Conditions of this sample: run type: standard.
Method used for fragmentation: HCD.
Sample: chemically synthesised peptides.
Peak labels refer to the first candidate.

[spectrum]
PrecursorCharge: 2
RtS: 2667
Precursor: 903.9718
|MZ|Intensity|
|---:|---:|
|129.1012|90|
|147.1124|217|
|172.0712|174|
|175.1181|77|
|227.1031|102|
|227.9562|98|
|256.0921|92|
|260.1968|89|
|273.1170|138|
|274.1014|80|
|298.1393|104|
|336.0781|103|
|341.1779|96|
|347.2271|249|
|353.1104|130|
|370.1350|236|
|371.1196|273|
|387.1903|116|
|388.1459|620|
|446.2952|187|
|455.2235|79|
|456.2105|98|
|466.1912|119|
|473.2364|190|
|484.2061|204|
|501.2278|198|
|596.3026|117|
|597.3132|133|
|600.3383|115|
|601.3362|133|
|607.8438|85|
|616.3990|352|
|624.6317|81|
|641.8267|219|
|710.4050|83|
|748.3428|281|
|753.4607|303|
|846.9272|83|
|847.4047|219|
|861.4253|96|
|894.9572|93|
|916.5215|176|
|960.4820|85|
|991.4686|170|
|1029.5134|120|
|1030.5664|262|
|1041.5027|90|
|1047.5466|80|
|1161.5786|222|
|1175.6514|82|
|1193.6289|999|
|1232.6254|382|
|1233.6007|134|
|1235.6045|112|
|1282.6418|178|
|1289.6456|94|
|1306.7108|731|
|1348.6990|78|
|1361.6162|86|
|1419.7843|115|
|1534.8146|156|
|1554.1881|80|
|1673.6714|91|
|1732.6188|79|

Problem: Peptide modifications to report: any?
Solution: No, none to report.

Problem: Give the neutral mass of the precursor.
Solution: It comes to 1805.929 Da, via (m/z − 1.00728) × 2.

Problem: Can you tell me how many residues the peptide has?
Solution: It contains 16 residues.

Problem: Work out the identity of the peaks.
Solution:
y10 1193.6289
y11 1306.7108
b4 388.1459
y6 616.3990
y7 753.4607
b4-NH3 371.1196
y9 1030.5664
y3 347.2271
b4-H2O 370.1350
y1 147.1124
b5-NH3 484.2061
b5 501.2278
a5 473.2364
y4 446.2952
y8 916.5215
b2 172.0712
y13 1534.8146
b3 273.1170
y10++ 597.3132
b6-H2O 596.3026
y12 1419.7843
prec-H2O++ 894.9572
b3-NH3 256.0921
y1-H2O 129.1012
y2 260.1968
y12++ 710.4050
int GTD 274.1014

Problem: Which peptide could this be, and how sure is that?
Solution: NGTDIIYNYHGIVSLK, 99%

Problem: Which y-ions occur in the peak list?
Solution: y1, y2, y3, y4, y6, y7, y8, y9, y10, y11, y12 and y13.

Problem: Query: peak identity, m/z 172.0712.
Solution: The peak at m/z 172.0712 is b2: the first 2 residues (NG), charge 1+.

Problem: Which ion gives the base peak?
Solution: Peak m/z 1193.6289 -> y10: the last 10 residues (YNYHGIVSLK), charge 1+.

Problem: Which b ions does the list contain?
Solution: b2, b3, b4 and b5.